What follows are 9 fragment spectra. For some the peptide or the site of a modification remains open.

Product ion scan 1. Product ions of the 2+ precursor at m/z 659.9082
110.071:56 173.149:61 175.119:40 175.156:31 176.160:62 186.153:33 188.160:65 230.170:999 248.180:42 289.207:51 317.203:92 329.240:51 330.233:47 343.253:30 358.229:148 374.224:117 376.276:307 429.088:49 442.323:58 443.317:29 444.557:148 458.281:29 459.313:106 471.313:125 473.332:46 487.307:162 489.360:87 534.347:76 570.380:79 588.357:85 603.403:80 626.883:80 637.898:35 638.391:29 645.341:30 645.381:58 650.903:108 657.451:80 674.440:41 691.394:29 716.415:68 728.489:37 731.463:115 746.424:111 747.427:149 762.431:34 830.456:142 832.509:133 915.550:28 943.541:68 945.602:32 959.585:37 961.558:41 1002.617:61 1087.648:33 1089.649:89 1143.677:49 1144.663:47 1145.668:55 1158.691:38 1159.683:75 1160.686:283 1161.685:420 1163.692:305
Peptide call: (+229.16)-SGLTGANLK(+229.16)
Certainty: weak, 50%
Alternatives: (+229.16)-SGLTGANIK(+229.16) (weak, 50%)
The I/L forms fit the peaks equally well.
Fragment ions, taking the likeliest candidate:
110.071 56 n/a
173.149 61 n/a
175.119 40 n/a
175.156 31 n/a
176.160 62 n/a
186.153 33 n/a
188.160 65 n/a
230.170 999 intact tag
248.180 42 n/a
289.207 51 a(1)
317.203 92 b(1)
329.240 51 n/a
330.233 47 n/a
343.253 30 n/a
358.229 148 n/a
374.224 117 b(2)
376.276 307 y(1)
429.088 49 n/a
442.323 58 n/a
443.317 29 n/a
444.557 148 n/a
458.281 29 n/a
459.313 106 a(3)
471.313 125 n/a
473.332 46 n/a
487.307 162 b(3)
489.360 87 y(2)
534.347 76 n/a
570.380 79 n/a
588.357 85 b(4)
603.403 80 y(3)
626.883 80 n/a
637.898 35 n/a
638.391 29 n/a
645.341 30 n/a
645.381 58 b(5)
650.903 108 precursor-H2O²⁺
657.451 80 n/a
674.440 41 y(4)
691.394 29 n/a
716.415 68 b(6)
728.489 37 n/a
731.463 115 y(5)
746.424 111 n/a
747.427 149 n/a
762.431 34 n/a
830.456 142 b(7)
832.509 133 y(6)
915.550 28 a(8)
943.541 68 b(8)
945.602 32 y(7)
959.585 37 n/a
961.558 41 n/a
1002.617 61 y(8)
1087.648 33 n/a
1089.649 89 n/a
1143.677 49 n/a
1144.663 47 n/a
1145.668 55 n/a
1158.691 38 n/a
1159.683 75 n/a
1160.686 283 n/a
1161.685 420 n/a
1163.692 305 n/a

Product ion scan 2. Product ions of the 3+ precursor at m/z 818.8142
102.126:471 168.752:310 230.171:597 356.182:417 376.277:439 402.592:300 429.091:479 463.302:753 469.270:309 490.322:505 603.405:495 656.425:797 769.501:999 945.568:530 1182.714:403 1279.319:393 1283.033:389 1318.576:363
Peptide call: (+229.16)-VDLVIVGAEGVVEN(+0.98)GGIINK(+229.16)
Certainty: strong, 90%
Formula: C104[13C]8H190N24[15N]2O34; Calculated monoisotopic mass: 2453.4147 Da; Share of listed intensity explained: 53%; Order not fixed by the main ion series: V1-V4, V6-G10, V11-E13, N14-I17
Fragment ions:
102.126 471 n/a
168.752 310 n/a
230.171 597 intact tag
356.182 417 n/a
376.277 439 y(1)
402.592 300 n/a
429.091 479 n/a
463.302 753 n/a
469.270 309 n/a
490.322 505 y(2)
603.405 495 y(3)
656.425 797 b(4)
769.501 999 b(5)
945.568 530 y(7)
1182.714 403 b(10)
1279.319 393 n/a
1283.033 389 n/a
1318.576 363 n/a

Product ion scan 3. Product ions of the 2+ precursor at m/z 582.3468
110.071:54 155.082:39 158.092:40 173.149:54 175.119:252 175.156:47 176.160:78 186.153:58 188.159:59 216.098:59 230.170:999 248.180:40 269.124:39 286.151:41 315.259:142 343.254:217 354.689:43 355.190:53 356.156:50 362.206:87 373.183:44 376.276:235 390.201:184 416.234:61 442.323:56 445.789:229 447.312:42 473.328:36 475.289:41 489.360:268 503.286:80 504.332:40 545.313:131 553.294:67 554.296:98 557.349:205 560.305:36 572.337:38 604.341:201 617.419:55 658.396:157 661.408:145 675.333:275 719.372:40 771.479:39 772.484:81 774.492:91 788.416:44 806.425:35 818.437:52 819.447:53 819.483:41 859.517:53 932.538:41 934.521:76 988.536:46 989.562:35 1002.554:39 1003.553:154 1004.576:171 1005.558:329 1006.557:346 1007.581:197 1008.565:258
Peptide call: (+229.16)-LVDTLSQR with an M+3 precursor
Certainty: strong, 90%
Formula: C47[13C]4H90N13[15N]O16; Calculated monoisotopic mass: 1159.6764 Da; Share of listed intensity explained: 36%; Order not fixed by the main ion series: S6-Q7
Fragment ions:
110.071 54 n/a
155.082 39 n/a
158.092 40 y(1)-NH3
173.149 54 n/a
175.119 252 y(1)
175.156 47 n/a
176.160 78 n/a
186.153 58 n/a
188.159 59 n/a
216.098 59 n/a
230.170 999 intact tag
248.180 40 n/a
269.124 39 n/a
286.151 41 y(2)-NH3
315.259 142 a(1)
343.254 217 b(1)
354.689 43 n/a
355.190 53 n/a
356.156 50 n/a
362.206 87 n/a
373.183 44 y(3)-NH3
376.276 235 n/a
390.201 184 n/a
416.234 61 n/a
442.323 56 b(2)
445.789 229 n/a
447.312 42 n/a
473.328 36 n/a
475.289 41 n/a
489.360 268 n/a
503.286 80 n/a
504.332 40 n/a
545.313 131 n/a
553.294 67 n/a
554.296 98 n/a
557.349 205 b(3)
560.305 36 n/a
572.337 38 precursor-NH3²⁺
604.341 201 y(5)
617.419 55 n/a
658.396 157 b(4)
661.408 145 n/a
675.333 275 n/a
719.372 40 y(6)
771.479 39 b(5)
772.484 81 b(5) 13C
774.492 91 n/a
788.416 44 n/a
806.425 35 n/a
818.437 52 y(7)
819.447 53 y(7) 13C
819.483 41 n/a
859.517 53 n/a
932.538 41 n/a
934.521 76 n/a
988.536 46 n/a
989.562 35 n/a
1002.554 39 n/a
1003.553 154 n/a
1004.576 171 n/a
1005.558 329 n/a
1006.557 346 n/a
1007.581 197 n/a
1008.565 258 n/a

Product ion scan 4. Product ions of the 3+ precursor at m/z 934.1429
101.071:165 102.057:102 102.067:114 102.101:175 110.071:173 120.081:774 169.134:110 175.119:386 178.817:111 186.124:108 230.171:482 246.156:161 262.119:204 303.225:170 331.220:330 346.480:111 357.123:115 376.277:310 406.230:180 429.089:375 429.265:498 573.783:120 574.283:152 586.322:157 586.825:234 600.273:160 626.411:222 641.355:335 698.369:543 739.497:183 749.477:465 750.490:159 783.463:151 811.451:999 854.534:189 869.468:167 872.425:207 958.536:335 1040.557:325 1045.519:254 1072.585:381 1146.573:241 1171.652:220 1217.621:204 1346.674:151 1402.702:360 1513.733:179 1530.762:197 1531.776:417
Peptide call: (+229.16)-AGAPN(+0.98)GLFNVVQGGAATGQFLC(+57.02)QHR
Certainty: strong, 85%
Formula: C119[13C]4H191N36[15N]O36S; Calculated monoisotopic mass: 2799.4078 Da; Share of listed intensity explained: 57%; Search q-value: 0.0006; Order not fixed by the main ion series: A1-A3, P4-N5, G13-A15, G18-L21, C22-H24
Fragment ions:
101.071 165 immonium Q
102.057 102 n/a
102.067 114 n/a
102.101 175 n/a
110.071 173 immonium H
120.081 774 immonium F
169.134 110 n/a
175.119 386 y(1)
178.817 111 n/a
186.124 108 n/a
230.171 482 intact tag
246.156 161 n/a
262.119 204 n/a
303.225 170 n/a
331.220 330 n/a
346.480 111 n/a
357.123 115 n/a
376.277 310 n/a
406.230 180 n/a
429.089 375 n/a
429.265 498 b(3)
573.783 120 y(9)²⁺
574.283 152 y(9)²⁺ 13C
586.322 157 n/a
586.825 234 n/a
600.273 160 y(4)
626.411 222 n/a
641.355 335 b(5)
698.369 543 b(6)
739.497 183 n/a
749.477 465 n/a
750.490 159 n/a
783.463 151 a(7)
811.451 999 b(7)
854.534 189 n/a
869.468 167 n/a
872.425 207 n/a
958.536 335 b(8)
1040.557 325 n/a
1045.519 254 y(8)
1072.585 381 b(9)
1146.573 241 y(9)
1171.652 220 b(10)
1217.621 204 y(10)
1346.674 151 n/a
1402.702 360 y(13)
1513.733 179 y(14)-NH3
1530.762 197 y(14)
1531.776 417 n/a

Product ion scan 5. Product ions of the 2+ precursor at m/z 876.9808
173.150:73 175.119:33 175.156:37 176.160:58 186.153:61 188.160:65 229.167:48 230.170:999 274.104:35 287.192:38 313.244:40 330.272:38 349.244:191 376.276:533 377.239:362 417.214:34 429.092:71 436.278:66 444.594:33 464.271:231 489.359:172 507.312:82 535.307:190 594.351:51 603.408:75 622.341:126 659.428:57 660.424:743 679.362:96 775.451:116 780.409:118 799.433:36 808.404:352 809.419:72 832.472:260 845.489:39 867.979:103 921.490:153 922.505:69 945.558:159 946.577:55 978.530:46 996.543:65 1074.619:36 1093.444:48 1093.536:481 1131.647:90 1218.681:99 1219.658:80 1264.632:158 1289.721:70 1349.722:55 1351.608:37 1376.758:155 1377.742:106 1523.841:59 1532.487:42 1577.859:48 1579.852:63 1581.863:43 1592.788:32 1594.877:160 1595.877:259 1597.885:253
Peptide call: (+229.16)-FSASGELGN(+0.98)GNIK(+229.16)
Certainty: very strong, 99%
Formula: C71[13C]8H127N17[15N]2O25; Calculated monoisotopic mass: 1751.9460 Da; Share of listed intensity explained: 65%; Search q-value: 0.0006; Order not fixed by the main ion series: none
Fragment ions:
173.150 73 n/a
175.119 33 n/a
175.156 37 n/a
176.160 58 n/a
186.153 61 n/a
188.160 65 n/a
229.167 48 n/a
230.170 999 intact tag
274.104 35 internal-SGE
287.192 38 n/a
313.244 40 n/a
330.272 38 n/a
349.244 191 a(1)
376.276 533 y(1)
377.239 362 b(1)
417.214 34 n/a
429.092 71 n/a
436.278 66 a(2)
444.594 33 n/a
464.271 231 b(2)
489.359 172 y(2)
507.312 82 a(3)
535.307 190 b(3)
594.351 51 n/a
603.408 75 y(3)
622.341 126 b(4)
659.428 57 n/a
660.424 743 y(4)
679.362 96 b(5)
775.451 116 y(5)
780.409 118 a(6)
799.433 36 n/a
808.404 352 b(6)
809.419 72 n/a
832.472 260 y(6)
845.489 39 n/a
867.979 103 precursor-H2O²⁺
921.490 153 b(7)
922.505 69 n/a
945.558 159 y(7)
946.577 55 n/a
978.530 46 n/a
996.543 65 n/a
1074.619 36 n/a
1093.444 48 n/a
1093.536 481 b(9)
1131.647 90 n/a
1218.681 99 n/a
1219.658 80 n/a
1264.632 158 n/a
1289.721 70 n/a
1349.722 55 n/a
1351.608 37 n/a
1376.758 155 n/a
1377.742 106 n/a
1523.841 59 n/a
1532.487 42 n/a
1577.859 48 n/a
1579.852 63 n/a
1581.863 43 n/a
1592.788 32 n/a
1594.877 160 n/a
1595.877 259 n/a
1597.885 253 n/a

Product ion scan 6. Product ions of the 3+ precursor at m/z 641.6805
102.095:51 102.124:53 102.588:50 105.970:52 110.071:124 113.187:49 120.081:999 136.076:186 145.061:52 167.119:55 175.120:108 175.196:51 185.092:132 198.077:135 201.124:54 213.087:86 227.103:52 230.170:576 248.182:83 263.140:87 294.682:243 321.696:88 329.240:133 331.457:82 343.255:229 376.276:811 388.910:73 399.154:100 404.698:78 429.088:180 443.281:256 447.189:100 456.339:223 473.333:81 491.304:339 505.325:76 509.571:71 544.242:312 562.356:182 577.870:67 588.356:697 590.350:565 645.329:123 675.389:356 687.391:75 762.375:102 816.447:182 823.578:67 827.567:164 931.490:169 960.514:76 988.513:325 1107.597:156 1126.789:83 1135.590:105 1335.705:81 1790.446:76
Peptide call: (+229.16)-VNFPEN(+0.98)GFLSPDK(+229.16)
Certainty: very strong, 99%
Formula: C83[13C]8H137N17[15N]2O26; Calculated monoisotopic mass: 1922.0191 Da; Share of listed intensity explained: 58%; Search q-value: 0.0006; Order not fixed by the main ion series: P4-E5, N6-L9
Fragment ions:
102.095 51 n/a
102.124 53 n/a
102.588 50 n/a
105.970 52 n/a
110.071 124 n/a
113.187 49 n/a
120.081 999 immonium F
136.076 186 n/a
145.061 52 n/a
167.119 55 n/a
175.120 108 n/a
175.196 51 n/a
185.092 132 internal-SP
198.077 135 n/a
201.124 54 internal-LS
213.087 86 internal-PD
227.103 52 internal-PE
230.170 576 intact tag
248.182 83 n/a
263.140 87 n/a
294.682 243 y(3)²⁺
321.696 88 n/a
329.240 133 b(1)
331.457 82 n/a
343.255 229 n/a
376.276 811 y(1)
388.910 73 n/a
399.154 100 internal-PEN(+0.98)G
404.698 78 n/a
429.088 180 n/a
443.281 256 b(2)
447.189 100 n/a
456.339 223 n/a
473.333 81 n/a
491.304 339 y(2)
505.325 76 n/a
509.571 71 n/a
544.242 312 n/a
562.356 182 a(3)
577.870 67 n/a
588.356 697 y(3)
590.350 565 b(3)
645.329 123 n/a
675.389 356 y(4)
687.391 75 n/a
762.375 102 n/a
816.447 182 b(5)
823.578 67 n/a
827.567 164 n/a
931.490 169 n/a
960.514 76 n/a
988.513 325 n/a
1107.597 156 y(8)
1126.789 83 n/a
1135.590 105 n/a
1335.705 81 n/a
1790.446 76 n/a

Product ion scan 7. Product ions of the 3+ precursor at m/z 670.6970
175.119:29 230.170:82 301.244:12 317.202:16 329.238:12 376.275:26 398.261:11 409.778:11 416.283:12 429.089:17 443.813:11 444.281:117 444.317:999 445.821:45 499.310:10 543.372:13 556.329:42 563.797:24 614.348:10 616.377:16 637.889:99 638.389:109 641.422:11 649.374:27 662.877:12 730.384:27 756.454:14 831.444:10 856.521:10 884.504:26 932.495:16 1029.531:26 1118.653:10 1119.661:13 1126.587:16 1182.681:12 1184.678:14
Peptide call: (+229.16)-PATGISQPPTTPTGQATR
Certainty: strong, 90%
Formula: C83[13C]4H145N24[15N]O29; Calculated monoisotopic mass: 2009.0745 Da; Share of listed intensity explained: 16%; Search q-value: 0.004; Order not fixed by the main ion series: P1-A2, I5-S6, P9-T10, P12-T17
Fragment ions:
175.119 29 y(1)
230.170 82 intact tag
301.244 12 n/a
317.202 16 n/a
329.238 12 n/a
376.275 26 n/a
398.261 11 b(2)
409.778 11 n/a
416.283 12 n/a
429.089 17 n/a
443.813 11 n/a
444.281 117 n/a
444.317 999 n/a
445.821 45 n/a
499.310 10 b(3)
543.372 13 n/a
556.329 42 b(4)
563.797 24 y(11)²⁺
614.348 10 n/a
616.377 16 n/a
637.889 99 n/a
638.389 109 n/a
641.422 11 n/a
649.374 27 n/a
662.877 12 n/a
730.384 27 y(7)
756.454 14 b(6)
831.444 10 y(8)
856.521 10 n/a
884.504 26 b(7)
932.495 16 n/a
1029.531 26 y(10)
1118.653 10 n/a
1119.661 13 n/a
1126.587 16 y(11)
1182.681 12 n/a
1184.678 14 n/a

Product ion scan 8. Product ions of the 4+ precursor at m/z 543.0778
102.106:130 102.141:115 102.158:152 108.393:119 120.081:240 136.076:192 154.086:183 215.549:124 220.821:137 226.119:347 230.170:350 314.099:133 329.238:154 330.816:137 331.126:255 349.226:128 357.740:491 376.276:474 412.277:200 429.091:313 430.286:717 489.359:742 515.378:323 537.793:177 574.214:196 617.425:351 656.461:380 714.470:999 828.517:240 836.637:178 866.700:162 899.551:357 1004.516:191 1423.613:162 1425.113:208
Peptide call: (+229.16)-VTILN(+0.98)GASQDLIPQLK(+229.16)
Certainty: strong, 90%
Formula: C92[13C]8H171N21[15N]2O29; Calculated monoisotopic mass: 2168.2822 Da; Share of listed intensity explained: 64%; Order not fixed by the main ion series: N5-A7, S8-I12
Fragment ions:
102.106 130 n/a
102.141 115 n/a
102.158 152 n/a
108.393 119 n/a
120.081 240 n/a
136.076 192 n/a
154.086 183 n/a
215.549 124 n/a
220.821 137 n/a
226.119 347 internal-PQ
230.170 350 intact tag
314.099 133 n/a
329.238 154 b(1)
330.816 137 n/a
331.126 255 internal-SQD
349.226 128 y(4)-NH3²⁺
357.740 491 y(4)²⁺
376.276 474 y(1)
412.277 200 b(2)-H2O
429.091 313 n/a
430.286 717 b(2)
489.359 742 y(2)
515.378 323 a(3)
537.793 177 n/a
574.214 196 n/a
617.425 351 y(3)
656.461 380 b(4)
714.470 999 y(4)
828.517 240 n/a
836.637 178 n/a
866.700 162 n/a
899.551 357 b(7)
1004.516 191 n/a
1423.613 162 n/a
1425.113 208 n/a

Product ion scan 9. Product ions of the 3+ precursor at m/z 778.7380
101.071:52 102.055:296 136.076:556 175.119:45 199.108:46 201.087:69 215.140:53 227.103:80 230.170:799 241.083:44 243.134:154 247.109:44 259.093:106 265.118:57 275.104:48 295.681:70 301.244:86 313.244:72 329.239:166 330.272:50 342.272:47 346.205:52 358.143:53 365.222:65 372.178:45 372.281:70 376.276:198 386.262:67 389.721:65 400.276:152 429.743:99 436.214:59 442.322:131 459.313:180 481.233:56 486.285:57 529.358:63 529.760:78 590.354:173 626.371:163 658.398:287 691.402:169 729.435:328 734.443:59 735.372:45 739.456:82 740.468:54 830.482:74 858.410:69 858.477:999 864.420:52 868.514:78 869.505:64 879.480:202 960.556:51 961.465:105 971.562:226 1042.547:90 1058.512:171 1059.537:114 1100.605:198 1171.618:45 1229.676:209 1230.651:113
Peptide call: (+229.16)-VISEAELEEYTSTM(+15.99)EK(+229.16) with an M+1 precursor
Certainty: strong, 90%
Formula: C95[13C]8H167N19[15N]2O37S; Calculated monoisotopic mass: 2332.1762 Da; Share of listed intensity explained: 51%; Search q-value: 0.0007; Order not fixed by the main ion series: E9-E15
Fragment ions:
101.071 52 n/a
102.055 296 immonium E
136.076 556 immonium Y
175.119 45 n/a
199.108 46 n/a
201.087 69 n/a
215.140 53 n/a
227.103 80 n/a
230.170 799 intact tag
241.083 44 n/a
243.134 154 n/a
247.109 44 n/a
259.093 106 n/a
265.118 57 n/a
275.104 48 n/a
295.681 70 n/a
301.244 86 a(1)
313.244 72 n/a
329.239 166 b(1)
330.272 50 n/a
342.272 47 n/a
346.205 52 n/a
358.143 53 n/a
365.222 65 n/a
372.178 45 internal-ELE
372.281 70 n/a
376.276 198 y(1)
386.262 67 n/a
389.721 65 n/a
400.276 152 n/a
429.743 99 n/a
436.214 59 n/a
442.322 131 b(2)
459.313 180 n/a
481.233 56 n/a
486.285 57 n/a
529.358 63 b(3)
529.760 78 n/a
590.354 173 n/a
626.371 163 n/a
658.398 287 b(4)
691.402 169 n/a
729.435 328 b(5)
734.443 59 n/a
735.372 45 n/a
739.456 82 n/a
740.468 54 n/a
830.482 74 a(6)
858.410 69 n/a
858.477 999 b(6)
864.420 52 n/a
868.514 78 n/a
869.505 64 n/a
879.480 202 n/a
960.556 51 n/a
961.465 105 n/a
971.562 226 b(7)
1042.547 90 n/a
1058.512 171 n/a
1059.537 114 n/a
1100.605 198 b(8)
1171.618 45 n/a
1229.676 209 n/a
1230.651 113 n/a

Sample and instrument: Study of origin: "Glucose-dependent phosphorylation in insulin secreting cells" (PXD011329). The sample was obtained from Rattus norvegicus. Digestion: trypsin. The mass spectrometer was LTQ Orbitrap Elite.